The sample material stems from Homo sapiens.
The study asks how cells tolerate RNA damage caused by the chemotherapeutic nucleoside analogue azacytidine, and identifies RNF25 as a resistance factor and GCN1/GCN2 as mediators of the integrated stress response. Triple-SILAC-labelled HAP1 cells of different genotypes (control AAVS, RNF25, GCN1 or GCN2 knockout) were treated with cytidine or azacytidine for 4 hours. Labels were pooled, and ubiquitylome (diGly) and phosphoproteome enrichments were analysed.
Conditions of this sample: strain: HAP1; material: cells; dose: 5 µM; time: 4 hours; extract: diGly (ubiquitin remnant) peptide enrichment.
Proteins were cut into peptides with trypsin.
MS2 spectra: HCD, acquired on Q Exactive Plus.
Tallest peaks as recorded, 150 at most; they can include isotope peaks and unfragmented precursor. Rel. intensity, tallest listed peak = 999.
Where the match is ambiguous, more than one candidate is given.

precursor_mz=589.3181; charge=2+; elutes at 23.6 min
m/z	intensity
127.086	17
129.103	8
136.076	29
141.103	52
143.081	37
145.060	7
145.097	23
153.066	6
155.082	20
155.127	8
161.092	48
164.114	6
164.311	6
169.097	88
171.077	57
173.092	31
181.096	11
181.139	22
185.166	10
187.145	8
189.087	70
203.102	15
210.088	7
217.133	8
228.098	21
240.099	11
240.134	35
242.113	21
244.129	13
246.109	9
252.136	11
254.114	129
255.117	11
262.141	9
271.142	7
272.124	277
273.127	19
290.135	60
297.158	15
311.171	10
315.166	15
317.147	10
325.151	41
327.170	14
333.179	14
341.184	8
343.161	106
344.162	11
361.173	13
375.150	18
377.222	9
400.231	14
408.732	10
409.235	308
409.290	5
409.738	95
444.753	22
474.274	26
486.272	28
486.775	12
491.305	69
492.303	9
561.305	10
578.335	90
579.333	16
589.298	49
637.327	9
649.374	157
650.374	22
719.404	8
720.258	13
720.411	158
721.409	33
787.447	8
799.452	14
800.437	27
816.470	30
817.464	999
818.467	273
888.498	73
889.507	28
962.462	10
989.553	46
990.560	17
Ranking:
- TSTAPAASPNVR[Label:13C(6)] (99%)
Monoisotopic mass: 1176.6194 Da
Bond coverage: 8 of 11
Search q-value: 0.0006
Protein match: Pyruvate carboxylase, mitochondrial (PC, P11498)
Position in protein: 19-30
Measured neutral mass: 1176.622 Da
Identified fragments: 181.14: y1+, 491.31: y4+, 578.34: y5+, 649.37: y6+, 720.41: y7+, 817.46: y8+, 409.24: y8++, 888.50: y9+, 444.75: y9++, 989.55: y10+, 189.09: b2+, 290.14: b3+, 361.17: b4+, 164.11: y1-NH3+, 377.22: y3-NH3+, 474.27: y4-NH3+, 561.31: y5-NH3+, 799.45: y8-H2O+, 800.44: y8-NH3+, 400.23: y8-H2O++, 486.27: y10-H2O++, 171.08: b2-H2O+, 272.12: b3-H2O+, 343.16: b4-H2O+, 161.09: a2+, 262.14: a3+, 333.18: a4+, 141.10: internal-AP-CO, 143.08: internal-AA, 145.10: internal-TA-CO, 155.08: internal-TA-H2O, 169.10: internal-AP, 173.09: internal-TA, 240.13: internal-APA, 311.17: internal-PNV, 341.18: internal-TAPA, 273.13: b3-H2O+ M+1, 344.16: b4-H2O+ M+1, 409.74: y8++ M+1, 486.78: y10-H2O++ M+1, 579.33: y5+ M+1, 650.37: y6+ M+1, 721.41: y7+ M+1, 818.47: y8+ M+1, 889.51: y9+ M+1, 990.56: y10+ M+1